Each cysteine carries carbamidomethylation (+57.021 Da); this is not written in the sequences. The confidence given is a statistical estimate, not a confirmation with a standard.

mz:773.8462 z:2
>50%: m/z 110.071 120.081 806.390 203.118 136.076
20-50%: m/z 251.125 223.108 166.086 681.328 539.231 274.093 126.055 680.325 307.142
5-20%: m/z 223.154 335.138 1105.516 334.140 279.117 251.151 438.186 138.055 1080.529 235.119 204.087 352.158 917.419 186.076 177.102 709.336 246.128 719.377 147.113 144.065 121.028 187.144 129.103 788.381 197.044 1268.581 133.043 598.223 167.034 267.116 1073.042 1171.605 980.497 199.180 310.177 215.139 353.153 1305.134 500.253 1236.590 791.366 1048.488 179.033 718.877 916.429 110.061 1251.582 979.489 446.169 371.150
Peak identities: 147.113 (y1), 307.142 (y2), 438.186 (y3), 539.231 (y4), 709.336 (y6), 806.390 (y7), 1048.488 (y9), 1105.516 (y10), 1268.581 (y11), 279.117 (b2), 129.103 (y1-H2O), 788.381 (y7-H2O), 916.429 (y8-H2O), 917.419 (y8-NH3), 251.125 (a2), 335.138 (int YGN), 500.253 (int PGLTM), 120.081 (immonium F), 133.043 (immonium C(cam)), 136.076 (immonium Y)
Possible identities:
  FMYGNQPGLTMCK - high, 99%
PTMs: only the fixed ones; Formula: C67H103N17O19S3; Bond coverage: 9 of 12; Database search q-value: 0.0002; Residues the ladder does not order: F1-M2, N5-Q6, G8-L9

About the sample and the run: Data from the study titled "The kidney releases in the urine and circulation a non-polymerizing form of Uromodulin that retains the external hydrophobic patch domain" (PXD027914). Taxon: Homo sapiens. Conditions of this sample: material: urine; method: Orbitrap Exploris 480, FAIMS 3 compensation voltages, 180 min gradient. Cleaved with trypsin. Fragmentation by HCD.